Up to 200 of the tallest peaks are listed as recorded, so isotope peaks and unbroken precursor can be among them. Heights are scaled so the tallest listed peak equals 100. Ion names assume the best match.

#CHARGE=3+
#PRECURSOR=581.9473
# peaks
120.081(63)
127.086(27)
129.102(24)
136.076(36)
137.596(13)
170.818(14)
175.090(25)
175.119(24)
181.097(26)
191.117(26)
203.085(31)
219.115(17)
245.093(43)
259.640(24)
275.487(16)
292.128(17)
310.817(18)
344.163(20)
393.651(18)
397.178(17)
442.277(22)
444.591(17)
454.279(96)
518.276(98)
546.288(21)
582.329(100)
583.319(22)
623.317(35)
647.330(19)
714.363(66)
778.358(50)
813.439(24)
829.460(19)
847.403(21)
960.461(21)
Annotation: 120.08 immonium F | 136.08 immonium Y | 175.12 y1 | 191.12 a2 | 219.12 b2 | 259.64 y4++ | 344.16 internal-PM[Oxidation]V | 454.28 y4-CH4SO | 518.28 y4 | 583.32 y5-CH4SO | 623.32 b5 | 714.36 y6-CH4SO | 778.36 y6 | 960.46 y8-CH4SO
Candidates, best first:
* FAQYLPM[Oxidation]VMEPVM[Oxidation]R | 0.90
Modifications: oxidation on M7 and oxidation on M13
Precursor error: +0.4 ppm
Bonds covered: 5 of 13

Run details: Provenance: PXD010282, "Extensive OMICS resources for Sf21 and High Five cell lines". The study covers Spodoptera frugiperda and Trichoplusia ni. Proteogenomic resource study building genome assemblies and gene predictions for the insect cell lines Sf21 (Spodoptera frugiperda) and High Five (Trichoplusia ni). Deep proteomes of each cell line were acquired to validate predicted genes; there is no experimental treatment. Recorded for this sample: strain: High Five; material: cells; extract: tryptic peptides, high pH reversed-phase prefractionated; method: MaxQuant Andromeda peak list, HCD FTMS. Protease used: trypsin. These are deconvoluted peaks, so an ion of higher charge, the precursor included, can appear at its 1+ m/z.